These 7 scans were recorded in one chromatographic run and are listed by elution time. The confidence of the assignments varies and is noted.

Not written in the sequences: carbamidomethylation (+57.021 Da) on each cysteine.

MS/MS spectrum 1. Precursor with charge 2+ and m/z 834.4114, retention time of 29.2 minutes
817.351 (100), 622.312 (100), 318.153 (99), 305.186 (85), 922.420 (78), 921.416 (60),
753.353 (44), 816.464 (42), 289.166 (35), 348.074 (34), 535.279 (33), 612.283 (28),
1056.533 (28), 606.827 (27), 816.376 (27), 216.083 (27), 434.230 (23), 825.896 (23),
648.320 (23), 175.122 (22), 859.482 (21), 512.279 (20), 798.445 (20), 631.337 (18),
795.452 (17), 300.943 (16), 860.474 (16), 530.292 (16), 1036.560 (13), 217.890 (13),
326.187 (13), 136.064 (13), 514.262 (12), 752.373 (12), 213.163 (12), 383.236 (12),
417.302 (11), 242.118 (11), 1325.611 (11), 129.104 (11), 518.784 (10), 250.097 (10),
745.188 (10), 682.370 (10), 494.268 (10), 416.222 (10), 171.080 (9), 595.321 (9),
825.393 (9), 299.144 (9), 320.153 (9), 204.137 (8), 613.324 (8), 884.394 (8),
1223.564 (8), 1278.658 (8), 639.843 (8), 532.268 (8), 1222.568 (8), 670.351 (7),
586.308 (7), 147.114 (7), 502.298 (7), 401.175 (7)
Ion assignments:
| m/z | ion |
|---|---|
| 175.12 | y1 |
| 299.14 | a2 |
| 326.19 | y3-NH3 |
| 606.83 | y10²⁺ |
| 612.28 | b4 |
| 682.37 | y6 |
| 825.39 | parent-H2O²⁺ |
| 825.90 | parent-NH3²⁺ |
| 1056.53 | y9 |
| 1325.61 | b10 |
Top candidate: YYERPYNPNQPAR
Conf.: high, 90%
PTMs: none
Residues the ladder does not order: Y1-E3, P5-N7, P8-Q10, P11-A12

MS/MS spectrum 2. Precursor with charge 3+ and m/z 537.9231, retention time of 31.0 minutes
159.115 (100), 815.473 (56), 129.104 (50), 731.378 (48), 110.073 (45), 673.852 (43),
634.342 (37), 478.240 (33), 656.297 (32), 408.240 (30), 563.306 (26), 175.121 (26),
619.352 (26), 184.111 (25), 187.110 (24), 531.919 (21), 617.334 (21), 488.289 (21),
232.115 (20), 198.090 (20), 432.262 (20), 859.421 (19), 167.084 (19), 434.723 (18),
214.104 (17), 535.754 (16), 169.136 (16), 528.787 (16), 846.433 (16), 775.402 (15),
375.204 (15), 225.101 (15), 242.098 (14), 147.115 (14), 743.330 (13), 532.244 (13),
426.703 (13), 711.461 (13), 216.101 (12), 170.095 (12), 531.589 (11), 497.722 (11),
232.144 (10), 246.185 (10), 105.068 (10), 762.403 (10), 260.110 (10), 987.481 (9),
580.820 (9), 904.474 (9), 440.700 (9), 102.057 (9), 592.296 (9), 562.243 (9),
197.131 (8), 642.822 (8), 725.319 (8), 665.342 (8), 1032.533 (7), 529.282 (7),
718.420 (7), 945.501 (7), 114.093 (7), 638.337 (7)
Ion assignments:
| m/z | ion |
|---|---|
| 102.06 | imm E |
| 110.07 | imm H |
| 175.12 | y1 |
| 375.20 | y3 |
| 434.72 | y7²⁺ |
| 478.24 | y8²⁺ |
| 488.29 | y4 |
| 531.92 | parent-H2O³⁺ |
| 532.24 | parent-NH3³⁺ |
| 535.75 | y9²⁺ |
| 592.30 | y10²⁺ |
| 617.33 | y5 |
| 642.82 | y11²⁺ |
| 731.38 | y6 |
Top candidate: (-17.03)-QSETLDSHNELAER
Conf.: very high, 99%
PTMs: cyclisation to pyroglutamate on the N-terminus
Residues the ladder does not order: Q1-E3, A12-E13

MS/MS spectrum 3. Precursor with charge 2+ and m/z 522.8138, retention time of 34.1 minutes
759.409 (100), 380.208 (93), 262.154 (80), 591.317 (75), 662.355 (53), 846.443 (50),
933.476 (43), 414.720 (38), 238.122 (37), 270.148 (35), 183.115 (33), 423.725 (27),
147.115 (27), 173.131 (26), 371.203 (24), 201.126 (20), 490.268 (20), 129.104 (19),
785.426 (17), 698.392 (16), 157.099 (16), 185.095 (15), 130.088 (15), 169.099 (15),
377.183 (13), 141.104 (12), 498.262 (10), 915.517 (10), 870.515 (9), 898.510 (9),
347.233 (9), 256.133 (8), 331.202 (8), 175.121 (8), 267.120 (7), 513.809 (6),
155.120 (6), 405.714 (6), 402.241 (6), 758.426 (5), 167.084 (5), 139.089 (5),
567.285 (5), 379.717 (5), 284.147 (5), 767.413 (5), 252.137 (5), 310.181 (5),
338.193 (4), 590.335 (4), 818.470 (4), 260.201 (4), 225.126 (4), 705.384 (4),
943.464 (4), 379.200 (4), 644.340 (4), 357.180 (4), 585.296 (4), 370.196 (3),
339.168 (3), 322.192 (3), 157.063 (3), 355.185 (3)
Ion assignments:
| m/z | ion |
|---|---|
| 129.10 | y1-H2O |
| 130.09 | y1-NH3 |
| 147.12 | y1 |
| 260.20 | y2 |
| 347.23 | y3 |
| 513.81 | parent-H2O²⁺ |
| 698.39 | b6 |
| 767.41 | b7-H2O |
| 785.43 | b7 |
| 870.52 | a8 |
| 898.51 | b8 |
Top candidate: IRAEIDSIK
Conf.: low, 60%
Alternative assignments: IRAEIDSLK [very low, 30%]
Leucine and isoleucine cannot be told apart here.

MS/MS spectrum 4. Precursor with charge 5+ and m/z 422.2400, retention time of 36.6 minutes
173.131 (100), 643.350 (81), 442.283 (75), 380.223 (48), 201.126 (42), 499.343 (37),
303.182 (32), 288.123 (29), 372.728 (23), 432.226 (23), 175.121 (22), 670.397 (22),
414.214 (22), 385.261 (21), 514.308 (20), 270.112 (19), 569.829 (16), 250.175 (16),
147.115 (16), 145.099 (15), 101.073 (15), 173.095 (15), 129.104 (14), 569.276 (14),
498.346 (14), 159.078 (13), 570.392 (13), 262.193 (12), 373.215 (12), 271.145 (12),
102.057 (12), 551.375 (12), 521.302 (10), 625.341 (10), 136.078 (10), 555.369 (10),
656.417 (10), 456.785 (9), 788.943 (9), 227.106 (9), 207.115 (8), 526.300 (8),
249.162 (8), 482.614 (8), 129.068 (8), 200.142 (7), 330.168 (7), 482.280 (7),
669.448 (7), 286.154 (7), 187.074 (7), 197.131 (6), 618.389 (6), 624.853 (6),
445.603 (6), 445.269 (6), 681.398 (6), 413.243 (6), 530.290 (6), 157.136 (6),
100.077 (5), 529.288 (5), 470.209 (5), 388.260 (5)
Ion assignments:
| m/z | ion |
|---|---|
| 101.07 | imm Q |
| 102.06 | imm E |
| 136.08 | imm Y |
| 157.14 | a2 |
| 175.12 | y1 |
| 286.15 | y2-NH3 |
| 303.18 | y2 |
| 414.21 | y3-H2O |
| 432.23 | y3 |
| 526.30 | b14³⁺ |
| 551.38 | b5 |
| 624.85 | b11²⁺ |
| 681.40 | b12²⁺ |
| 788.94 | b14²⁺ |
Top candidate: ALRPLPDKYHGLTNVEQR
Conf.: high, 90%
PTMs: none
Residues the ladder does not order: A1-L5, P6-G11, T13-N14
Apparently also in the isolation window: SLEEPLR, charge 2, m/z 422.24; its peaks: b2 201.13, b3 330.17, y3 385.26, y4 514.31, y5 643.35

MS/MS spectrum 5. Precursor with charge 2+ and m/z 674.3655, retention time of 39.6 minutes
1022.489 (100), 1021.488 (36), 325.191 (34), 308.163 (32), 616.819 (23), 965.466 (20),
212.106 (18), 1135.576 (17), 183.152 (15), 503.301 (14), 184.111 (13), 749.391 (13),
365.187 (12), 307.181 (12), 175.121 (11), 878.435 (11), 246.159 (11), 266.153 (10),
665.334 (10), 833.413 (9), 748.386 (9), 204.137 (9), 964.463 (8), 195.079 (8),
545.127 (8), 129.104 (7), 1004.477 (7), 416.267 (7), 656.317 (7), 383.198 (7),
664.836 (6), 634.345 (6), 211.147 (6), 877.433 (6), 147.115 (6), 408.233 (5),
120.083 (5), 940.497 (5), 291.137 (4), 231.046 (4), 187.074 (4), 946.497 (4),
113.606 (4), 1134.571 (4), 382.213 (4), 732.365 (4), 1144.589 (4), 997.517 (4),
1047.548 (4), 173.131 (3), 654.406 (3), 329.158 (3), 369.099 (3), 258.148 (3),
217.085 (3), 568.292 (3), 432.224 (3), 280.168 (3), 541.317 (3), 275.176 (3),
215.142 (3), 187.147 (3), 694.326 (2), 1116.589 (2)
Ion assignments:
| m/z | ion |
|---|---|
| 120.08 | imm F |
| 129.10 | y1-H2O |
| 147.12 | y1 |
| 204.14 | y2 |
| 329.16 | b3 |
| 408.23 | y4 |
| 541.32 | b5 |
| 654.41 | b6 |
| 694.33 | y7 |
| 940.50 | b9 |
| 997.52 | b10 |
| 1116.59 | y11-H2O |
| 1144.59 | b11 |
Top candidate: RGDIVIGNDGFGK
Conf.: high, 90%
PTMs: none
Residues the ladder does not order: R1-D3, I4-V5, G7-D9
Apparently also in the isolation window: NPIGSENMSGLAR, charge 2, m/z 673.34; its peaks: y1 175.12, b2 212.11, y2 246.16, b3 325.19, b4 382.21, y4 416.27, y5 503.30, y6 634.35, y7 748.39, y8 877.43, y9 964.46, y10 1021.49, y11 1134.57

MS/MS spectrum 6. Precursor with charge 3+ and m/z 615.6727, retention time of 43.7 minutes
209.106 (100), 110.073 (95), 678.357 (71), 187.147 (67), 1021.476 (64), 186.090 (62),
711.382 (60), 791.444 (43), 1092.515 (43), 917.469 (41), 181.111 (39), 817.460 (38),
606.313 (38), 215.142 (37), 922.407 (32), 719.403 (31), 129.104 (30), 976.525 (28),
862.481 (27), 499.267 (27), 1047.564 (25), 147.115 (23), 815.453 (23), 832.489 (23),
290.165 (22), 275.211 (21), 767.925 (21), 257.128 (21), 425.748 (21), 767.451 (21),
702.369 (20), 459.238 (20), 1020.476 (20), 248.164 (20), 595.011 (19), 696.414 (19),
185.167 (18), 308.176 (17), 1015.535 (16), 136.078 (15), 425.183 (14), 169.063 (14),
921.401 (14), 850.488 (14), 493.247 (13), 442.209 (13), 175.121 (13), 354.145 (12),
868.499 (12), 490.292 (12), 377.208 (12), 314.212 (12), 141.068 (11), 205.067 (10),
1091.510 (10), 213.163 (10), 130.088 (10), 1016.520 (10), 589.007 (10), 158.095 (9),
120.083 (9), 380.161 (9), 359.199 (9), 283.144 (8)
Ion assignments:
| m/z | ion |
|---|---|
| 129.10 | y1-H2O |
| 130.09 | y1-NH3 |
| 136.08 | imm Y |
| 147.12 | y1 |
| 248.16 | y2 |
| 459.24 | y8²⁺ |
| 490.29 | y4 |
| 678.36 | b12²⁺ |
| 702.37 | b6 |
| 815.45 | b7 |
| 917.47 | y8 |
Top candidate: KYQPGQLLPSENELTK
Conf.: high, 85%
PTMs: none
Residues the ladder does not order: K1-Q6, P9-N12, E13-L14
Apparently also in the isolation window: RPVITEATM(+15.99)LITDDKK, charge 3, m/z 616.35; its peaks: y2 275.21, y5 606.31, b6 696.41, y6 719.40, b7 767.45, y7 832.49, b8 868.50, b9 1015.54

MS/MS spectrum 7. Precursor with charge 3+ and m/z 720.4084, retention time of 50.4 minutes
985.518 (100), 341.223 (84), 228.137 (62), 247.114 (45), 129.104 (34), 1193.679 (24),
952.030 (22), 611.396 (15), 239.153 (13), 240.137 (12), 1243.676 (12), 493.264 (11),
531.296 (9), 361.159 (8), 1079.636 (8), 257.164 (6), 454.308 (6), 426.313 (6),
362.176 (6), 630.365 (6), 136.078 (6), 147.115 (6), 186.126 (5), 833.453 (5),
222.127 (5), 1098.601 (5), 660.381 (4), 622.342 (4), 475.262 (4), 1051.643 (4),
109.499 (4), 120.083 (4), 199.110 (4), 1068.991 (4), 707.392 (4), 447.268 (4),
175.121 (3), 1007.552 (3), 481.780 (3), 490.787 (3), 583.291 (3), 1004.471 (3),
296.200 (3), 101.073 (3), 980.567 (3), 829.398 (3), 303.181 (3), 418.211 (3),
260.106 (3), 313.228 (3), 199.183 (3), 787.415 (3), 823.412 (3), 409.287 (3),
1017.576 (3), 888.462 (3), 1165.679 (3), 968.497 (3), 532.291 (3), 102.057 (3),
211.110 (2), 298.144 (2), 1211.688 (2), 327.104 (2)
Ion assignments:
| m/z | ion |
|---|---|
| 101.07 | imm Q |
| 102.06 | imm E |
| 120.08 | b2-H2O²⁺ |
| 129.10 | y1-H2O |
| 136.08 | imm Y |
| 147.12 | y1 |
| 228.14 | b4²⁺ |
| 239.15 | b2-H2O |
| 240.14 | b2-NH3 |
| 257.16 | b2 |
| 298.14 | internal PEA |
| 313.23 | y3-H2O |
| 362.18 | internal PTY |
| 475.26 | internal PTYI |
| 622.34 | y11²⁺ |
| 660.38 | internal PTYIGK |
| 833.45 | y7 |
| 952.03 | y17²⁺ |
| 1007.55 | y18-NH3²⁺ |
| 1017.58 | y9 |
| 1243.68 | y11 |
Top candidate: KQPTYIGKPEAIIMEEALK
Conf.: high, 90%
PTMs: none
Residues the ladder does not order: K1-Q2, P3-T4, Y5-K8, P9-E10, A11-I12, I13-L18
Apparently also in the isolation window: INLIPTGANLEQR, charge 2, m/z 719.92; its peaks: y1 175.12, y2 303.18, b3 341.22, b4 454.31, y7 787.42, y8 888.46, y9 985.52, y10 1098.60, y11 1211.69

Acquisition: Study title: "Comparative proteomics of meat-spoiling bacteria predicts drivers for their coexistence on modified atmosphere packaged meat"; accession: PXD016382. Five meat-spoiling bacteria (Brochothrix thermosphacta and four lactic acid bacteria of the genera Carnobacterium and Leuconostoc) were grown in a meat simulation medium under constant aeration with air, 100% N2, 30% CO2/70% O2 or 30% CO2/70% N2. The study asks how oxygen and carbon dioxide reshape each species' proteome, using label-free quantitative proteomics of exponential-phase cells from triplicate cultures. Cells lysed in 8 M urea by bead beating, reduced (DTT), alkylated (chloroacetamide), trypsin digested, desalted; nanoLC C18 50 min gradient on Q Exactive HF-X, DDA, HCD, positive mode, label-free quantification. Conditions of this sample: material: bacterial cells; medium: meat simulation medium; time: exponential growth phase. Protease used: trypsin. Spectra were acquired by HCD fragmentation; the instrument was Q Exactive HF-X.